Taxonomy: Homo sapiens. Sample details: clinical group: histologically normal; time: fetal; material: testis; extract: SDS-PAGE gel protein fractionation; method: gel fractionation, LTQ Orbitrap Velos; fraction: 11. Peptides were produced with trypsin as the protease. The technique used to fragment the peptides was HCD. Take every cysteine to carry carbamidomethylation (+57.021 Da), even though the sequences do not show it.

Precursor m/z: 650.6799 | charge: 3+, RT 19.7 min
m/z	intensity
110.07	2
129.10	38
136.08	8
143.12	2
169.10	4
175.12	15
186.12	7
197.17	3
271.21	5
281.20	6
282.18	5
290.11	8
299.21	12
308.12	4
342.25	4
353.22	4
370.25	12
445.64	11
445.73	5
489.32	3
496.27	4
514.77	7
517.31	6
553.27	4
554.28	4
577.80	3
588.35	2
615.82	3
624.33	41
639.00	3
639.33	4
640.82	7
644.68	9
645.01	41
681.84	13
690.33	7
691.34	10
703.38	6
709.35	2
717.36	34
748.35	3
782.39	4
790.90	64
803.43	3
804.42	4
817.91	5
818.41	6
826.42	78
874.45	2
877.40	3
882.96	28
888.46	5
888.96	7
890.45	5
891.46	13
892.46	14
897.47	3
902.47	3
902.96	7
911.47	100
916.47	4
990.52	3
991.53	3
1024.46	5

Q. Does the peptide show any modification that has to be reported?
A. No, there is none to report.

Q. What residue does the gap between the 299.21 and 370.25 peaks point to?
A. The gap equals 71.04 and corresponds to alanine (A), which has a residue mass of 71.04.

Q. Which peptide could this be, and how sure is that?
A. KGIAFADSGAHWQLHRR [0.99]

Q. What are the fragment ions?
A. 110.07 [imm. H]; 169.10 [b2-NH3]; 175.12 [y1]; 186.12 [b2]; 271.21 [a3]; 281.20 [b3-H2O]; 282.18 [b3-NH3]; 299.21 [b3]; 342.25 [a4]; 353.22 [b4-NH3]; 370.25 [b4]; 489.32 [a5]; 517.31 [b5]; 588.35 [b6]; 615.82 [y10-NH3(2+)]; 624.33 [y10(2+)]; 644.68 [precursor-H2O(3+)]; 645.01 [precursor-NH3(3+)]; 681.84 [y11(2+)]; 703.38 [b7]; 717.36 [y12(2+)]; 782.39 [y13-NH3(2+)]; 790.90 [y13(2+)]; 817.91 [y14-NH3(2+)]; 818.41 [y14-NH3(2+) 13C]; 826.42 [y14(2+)]; 874.45 [y15-NH3(2+)]; 882.96 [y15(2+)]; 888.46 [b16(2+)]; 888.96 [b16(2+) 13C]; 902.47 [y16-H2O(2+)]; 902.96 [y16-NH3(2+)]; 911.47 [y16(2+)]

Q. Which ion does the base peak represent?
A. Identity of m/z 911.47: y16(2+) - the last 16 residues (GIAFADSGAHWQLHRR), charge 2+.